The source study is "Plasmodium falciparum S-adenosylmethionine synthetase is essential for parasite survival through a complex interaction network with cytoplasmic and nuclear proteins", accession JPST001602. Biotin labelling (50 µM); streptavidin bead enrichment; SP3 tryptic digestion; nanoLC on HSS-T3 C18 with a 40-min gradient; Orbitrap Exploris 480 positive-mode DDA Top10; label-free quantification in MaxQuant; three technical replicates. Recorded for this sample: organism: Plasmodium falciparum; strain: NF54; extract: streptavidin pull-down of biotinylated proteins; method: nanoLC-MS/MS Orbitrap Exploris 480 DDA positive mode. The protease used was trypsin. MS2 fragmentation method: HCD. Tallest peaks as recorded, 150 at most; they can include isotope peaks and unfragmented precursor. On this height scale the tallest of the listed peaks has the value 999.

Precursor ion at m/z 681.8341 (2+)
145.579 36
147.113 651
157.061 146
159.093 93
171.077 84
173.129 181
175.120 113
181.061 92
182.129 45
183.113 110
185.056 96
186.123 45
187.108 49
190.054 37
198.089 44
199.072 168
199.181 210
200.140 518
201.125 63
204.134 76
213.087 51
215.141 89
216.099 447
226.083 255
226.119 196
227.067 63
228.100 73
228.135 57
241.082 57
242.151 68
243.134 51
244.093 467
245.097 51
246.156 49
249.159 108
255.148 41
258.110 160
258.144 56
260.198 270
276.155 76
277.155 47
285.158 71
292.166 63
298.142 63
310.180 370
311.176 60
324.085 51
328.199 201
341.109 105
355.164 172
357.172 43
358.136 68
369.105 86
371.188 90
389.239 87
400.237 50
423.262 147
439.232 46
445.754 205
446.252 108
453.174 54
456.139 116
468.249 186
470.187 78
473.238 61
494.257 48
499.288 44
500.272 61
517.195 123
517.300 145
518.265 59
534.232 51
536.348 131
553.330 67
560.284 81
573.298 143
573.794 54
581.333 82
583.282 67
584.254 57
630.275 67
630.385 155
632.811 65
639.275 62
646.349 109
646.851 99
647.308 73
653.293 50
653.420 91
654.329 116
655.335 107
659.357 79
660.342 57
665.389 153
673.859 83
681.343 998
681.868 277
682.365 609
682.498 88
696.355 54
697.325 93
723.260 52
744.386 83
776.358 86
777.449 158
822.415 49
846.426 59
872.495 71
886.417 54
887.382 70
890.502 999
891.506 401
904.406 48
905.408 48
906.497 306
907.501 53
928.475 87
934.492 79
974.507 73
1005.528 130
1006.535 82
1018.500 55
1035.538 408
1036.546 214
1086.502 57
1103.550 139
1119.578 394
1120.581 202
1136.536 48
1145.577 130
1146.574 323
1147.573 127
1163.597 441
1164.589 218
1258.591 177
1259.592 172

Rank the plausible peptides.
1. NENDPQELLYK (confidence 99%)

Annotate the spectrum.
y_1 = 147.113, y_2 = 310.180, y_3 = 423.262, y_4 = 536.348, y_5 = 665.389, y_7 = 890.502, y_7^2 = 445.754, y_8 = 1005.528, y_9 = 1119.578, y_9^2 = 560.284, b_2 = 244.093, b_3 = 358.136, y_2-18 = 292.166, y_7-18 = 872.495, y_8-18^2 = 494.257, b_2-18 = 226.083, b_2-17 = 227.067, b_3-17 = 341.109, b_4-17 = 456.139, a_2 = 216.099, internal-PQE = 355.164, internal-PQEL = 468.249, internal-DPQE = 470.187, internal-PQELL = 581.333, b_2 isotope = 245.097, y_7^2 isotope = 446.252, y_7 isotope = 891.506, y_8 isotope = 1006.535, y_9 isotope = 1120.581

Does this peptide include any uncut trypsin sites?
Count: 0.

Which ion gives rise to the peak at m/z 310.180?
That peak, m/z 310.180, is y_2: the last 2 residues (YK), charge 1+.

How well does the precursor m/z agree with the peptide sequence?
Compared with the calculated m/z (681.8304), the error amounts to +5.4 ppm.

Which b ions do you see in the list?
b2 and b3.